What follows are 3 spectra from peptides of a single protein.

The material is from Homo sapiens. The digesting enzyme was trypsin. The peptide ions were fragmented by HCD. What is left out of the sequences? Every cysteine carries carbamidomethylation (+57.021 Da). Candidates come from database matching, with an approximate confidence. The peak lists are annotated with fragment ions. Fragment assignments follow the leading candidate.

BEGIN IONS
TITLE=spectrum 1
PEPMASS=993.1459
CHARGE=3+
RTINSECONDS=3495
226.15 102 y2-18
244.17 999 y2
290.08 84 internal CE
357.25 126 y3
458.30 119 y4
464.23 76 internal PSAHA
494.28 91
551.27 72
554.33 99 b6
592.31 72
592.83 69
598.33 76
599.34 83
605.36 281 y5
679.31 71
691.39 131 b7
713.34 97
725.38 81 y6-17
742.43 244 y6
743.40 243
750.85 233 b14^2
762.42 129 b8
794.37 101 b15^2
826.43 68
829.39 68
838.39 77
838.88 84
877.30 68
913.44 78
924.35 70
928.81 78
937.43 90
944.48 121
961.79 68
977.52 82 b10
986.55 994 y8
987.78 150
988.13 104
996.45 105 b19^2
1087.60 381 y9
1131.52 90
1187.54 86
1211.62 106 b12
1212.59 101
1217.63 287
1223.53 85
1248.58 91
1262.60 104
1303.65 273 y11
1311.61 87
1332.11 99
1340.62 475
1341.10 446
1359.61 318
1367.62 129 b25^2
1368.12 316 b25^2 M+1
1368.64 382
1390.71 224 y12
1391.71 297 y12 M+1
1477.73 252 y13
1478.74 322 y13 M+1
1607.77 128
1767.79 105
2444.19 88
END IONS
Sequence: LGKPSAHASQSFCESSSETPFHFTLPK, probability 0.99

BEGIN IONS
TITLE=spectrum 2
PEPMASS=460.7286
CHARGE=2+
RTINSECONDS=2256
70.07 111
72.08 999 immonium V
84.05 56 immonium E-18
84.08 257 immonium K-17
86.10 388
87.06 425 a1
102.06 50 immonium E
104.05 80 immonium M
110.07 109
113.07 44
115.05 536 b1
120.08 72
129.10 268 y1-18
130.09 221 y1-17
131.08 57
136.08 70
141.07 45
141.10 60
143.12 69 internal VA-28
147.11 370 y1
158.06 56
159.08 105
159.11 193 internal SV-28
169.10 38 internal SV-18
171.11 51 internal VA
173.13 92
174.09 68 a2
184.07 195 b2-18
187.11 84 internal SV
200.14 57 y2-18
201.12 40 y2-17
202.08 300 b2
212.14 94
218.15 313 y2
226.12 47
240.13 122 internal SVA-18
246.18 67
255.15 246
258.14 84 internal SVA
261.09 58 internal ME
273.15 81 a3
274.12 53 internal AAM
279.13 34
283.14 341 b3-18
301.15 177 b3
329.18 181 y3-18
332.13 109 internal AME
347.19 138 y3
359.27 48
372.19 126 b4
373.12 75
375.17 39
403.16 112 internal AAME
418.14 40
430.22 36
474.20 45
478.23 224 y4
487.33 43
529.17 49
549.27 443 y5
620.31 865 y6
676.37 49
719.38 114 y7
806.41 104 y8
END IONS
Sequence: [+43.0058]-ASVAAMEAK, probability 0.99

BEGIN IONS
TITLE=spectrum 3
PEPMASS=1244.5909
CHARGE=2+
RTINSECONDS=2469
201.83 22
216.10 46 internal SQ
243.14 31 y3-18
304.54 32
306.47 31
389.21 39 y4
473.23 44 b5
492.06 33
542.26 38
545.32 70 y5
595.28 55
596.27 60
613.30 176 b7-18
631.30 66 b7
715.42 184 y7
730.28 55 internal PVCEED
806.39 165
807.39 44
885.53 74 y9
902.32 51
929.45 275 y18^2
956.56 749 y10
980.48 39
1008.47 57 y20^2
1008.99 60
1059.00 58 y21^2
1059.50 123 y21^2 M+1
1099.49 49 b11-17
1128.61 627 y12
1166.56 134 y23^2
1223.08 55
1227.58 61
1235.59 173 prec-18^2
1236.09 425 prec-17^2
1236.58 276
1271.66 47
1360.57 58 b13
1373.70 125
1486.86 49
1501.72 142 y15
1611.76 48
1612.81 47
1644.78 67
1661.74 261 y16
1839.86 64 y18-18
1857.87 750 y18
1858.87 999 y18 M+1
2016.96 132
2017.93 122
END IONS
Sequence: GVSQTGTPVCEEDGDAGLGIRQGGK, probability 0.99

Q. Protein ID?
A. TP53-binding protein 1 (TP53BP1, Q12888).